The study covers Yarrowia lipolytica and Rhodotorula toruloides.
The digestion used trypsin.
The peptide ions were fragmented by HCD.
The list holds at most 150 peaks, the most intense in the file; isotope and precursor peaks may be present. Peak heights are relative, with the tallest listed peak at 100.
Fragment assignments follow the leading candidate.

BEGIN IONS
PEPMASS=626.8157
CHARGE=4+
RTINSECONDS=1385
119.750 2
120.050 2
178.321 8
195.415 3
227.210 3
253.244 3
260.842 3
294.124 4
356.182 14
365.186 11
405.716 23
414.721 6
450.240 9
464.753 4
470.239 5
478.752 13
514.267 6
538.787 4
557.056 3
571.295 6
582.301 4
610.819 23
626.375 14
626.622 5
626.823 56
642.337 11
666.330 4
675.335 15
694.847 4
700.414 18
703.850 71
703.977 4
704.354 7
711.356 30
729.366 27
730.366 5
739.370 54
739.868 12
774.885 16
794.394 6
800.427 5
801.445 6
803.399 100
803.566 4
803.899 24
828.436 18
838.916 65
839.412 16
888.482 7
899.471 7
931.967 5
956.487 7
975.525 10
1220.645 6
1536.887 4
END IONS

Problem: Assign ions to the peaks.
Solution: 356.182 is b_8-H2O^2, 365.186 is b_8^2, 405.716 is b_9-H2O^2, 414.721 is b_9^2, 450.240 is b_10^2, 470.239 is b_11-NH3^2, 478.752 is b_11^2, 514.267 is b_12^2, 538.787 is y_11^2, 571.295 is b_6, 582.301 is y_12^2, 610.819 is y_13^2, 626.823 is parent^4, 642.337 is b_7, 666.330 is y_14-H2O^2, 675.335 is y_14^2, 694.847 is y_15-H2O^2, 700.414 is y_7, 703.850 is y_15^2, 704.354 is y_15^2 M+1, 711.356 is b_8-H2O, 729.366 is b_8, 730.366 is b_8 M+1, 739.370 is y_16^2, 739.868 is y_16^2 M+1, 774.885 is y_17^2, 794.394 is y_18-H2O^2, 803.399 is y_18^2, 803.899 is y_18^2 M+1, 828.436 is b_9, 838.916 is y_19^2, 839.412 is y_19^2 M+1, 888.482 is y_9, 899.471 is b_10, 931.967 is y_21^2, 956.487 is b_11, 975.525 is y_10, 1220.645 is y_13

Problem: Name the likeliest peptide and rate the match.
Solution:
  ARANSAASVAGAAGEGSTSSTPTAAGRK (0.99)

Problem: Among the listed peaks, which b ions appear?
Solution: b6, b7, b8, b9, b10, b11 and b12.